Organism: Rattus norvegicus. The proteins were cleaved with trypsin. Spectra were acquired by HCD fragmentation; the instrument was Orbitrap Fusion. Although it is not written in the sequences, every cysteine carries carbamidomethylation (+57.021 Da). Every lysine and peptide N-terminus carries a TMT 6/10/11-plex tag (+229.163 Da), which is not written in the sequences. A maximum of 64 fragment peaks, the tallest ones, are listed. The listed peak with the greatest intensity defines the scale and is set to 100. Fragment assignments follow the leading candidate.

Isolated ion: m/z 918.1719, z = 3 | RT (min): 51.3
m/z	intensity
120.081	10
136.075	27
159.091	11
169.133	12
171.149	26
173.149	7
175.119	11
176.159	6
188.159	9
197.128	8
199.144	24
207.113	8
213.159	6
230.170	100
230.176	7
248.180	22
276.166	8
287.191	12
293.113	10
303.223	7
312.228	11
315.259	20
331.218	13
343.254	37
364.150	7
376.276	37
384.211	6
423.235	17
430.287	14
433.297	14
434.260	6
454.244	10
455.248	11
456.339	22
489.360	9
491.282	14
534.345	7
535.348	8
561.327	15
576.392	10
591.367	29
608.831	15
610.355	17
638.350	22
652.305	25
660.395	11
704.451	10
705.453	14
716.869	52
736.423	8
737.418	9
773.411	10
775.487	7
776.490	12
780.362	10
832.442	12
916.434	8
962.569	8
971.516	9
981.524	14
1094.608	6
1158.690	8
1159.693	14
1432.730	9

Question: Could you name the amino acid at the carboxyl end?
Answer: K, lysine.

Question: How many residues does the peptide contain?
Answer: Number of residues: 21.

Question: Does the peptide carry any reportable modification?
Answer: No reportable modification.

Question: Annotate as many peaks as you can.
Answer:
- y1, 376.276
- y2, 489.360
- y3, 576.392
- y4, 736.423
- y7, 981.524
- y8, 1094.608
- b1, 331.218
- b2, 430.287
- b3, 561.327
- b4, 660.395
- b6, 832.442
- b9++, 608.831
- b11, 1432.730
- b11++, 716.869
- b12++, 773.411
- y6-NH3++, 454.244
- b7-NH3, 971.516
- a1, 303.223
- intact tag, 230.170

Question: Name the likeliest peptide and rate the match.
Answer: TVMVGDRLDTDILLGSTCSLK (prob. 99%)

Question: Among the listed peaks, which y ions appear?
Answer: y1, y2, y3, y4, y7 and y8.

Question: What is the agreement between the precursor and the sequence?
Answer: m/z calculated: 918.1712. Resulting error: +0.8 ppm.

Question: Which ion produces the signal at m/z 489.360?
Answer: That's y2 at m/z 489.360, in other words the last 2 residues (LK), charge 1+.

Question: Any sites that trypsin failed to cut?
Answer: The number of missed sites is 1: after R7.